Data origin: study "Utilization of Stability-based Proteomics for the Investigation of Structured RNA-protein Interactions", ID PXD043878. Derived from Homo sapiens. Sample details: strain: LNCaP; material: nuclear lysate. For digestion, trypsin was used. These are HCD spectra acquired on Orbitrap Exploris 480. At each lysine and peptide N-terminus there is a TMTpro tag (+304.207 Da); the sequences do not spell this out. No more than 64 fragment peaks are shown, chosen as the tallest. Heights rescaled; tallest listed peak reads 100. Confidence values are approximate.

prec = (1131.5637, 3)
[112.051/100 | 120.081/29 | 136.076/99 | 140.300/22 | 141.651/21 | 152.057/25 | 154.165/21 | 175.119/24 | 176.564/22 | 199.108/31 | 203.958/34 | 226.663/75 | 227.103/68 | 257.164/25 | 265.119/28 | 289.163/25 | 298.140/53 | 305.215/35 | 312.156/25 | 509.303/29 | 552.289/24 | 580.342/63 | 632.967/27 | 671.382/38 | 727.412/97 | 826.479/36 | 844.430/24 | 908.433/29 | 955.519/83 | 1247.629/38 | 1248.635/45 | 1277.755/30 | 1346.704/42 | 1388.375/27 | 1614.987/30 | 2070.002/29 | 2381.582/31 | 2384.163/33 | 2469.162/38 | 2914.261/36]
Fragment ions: 120.081 immonium F | 136.076 immonium Y | 175.119 y1+ | 289.163 y3+ | 298.140 internal-PEA | 305.215 intact tag | 509.303 b2+ | 580.342 b3+ | 671.382 y7-CH4SO+ | 727.412 b4+ | 826.479 b5+ | 955.519 b6+ | 1247.629 b8+ | 1248.635 b8+ 13C | 1346.704 b9+
Possible identities:
  GFAFVEYEVPEAAQLALEQM[+15.9949]NSVM[+15.9949]LGGR (0.90)
Modifications: oxidation on M20 and oxidation on M24; Molecular formula: C144[13C]7H235N35[15N]2O47S2; Calculated monoisotopic mass: 3391.6753 Da; Error: -1.8 ppm; Backbone bonds with an ion: 9 of 27; Protein match: Poly(U)-binding-splicing factor PUF60 (PUF60, Q9UHX1); Protein positions: 171-198; Protein's organism: Homo sapiens; Precursor neutral mass: 3391.669 Da; Order not fixed by the main ion series: G1-F2, Y7-E8, P10-L25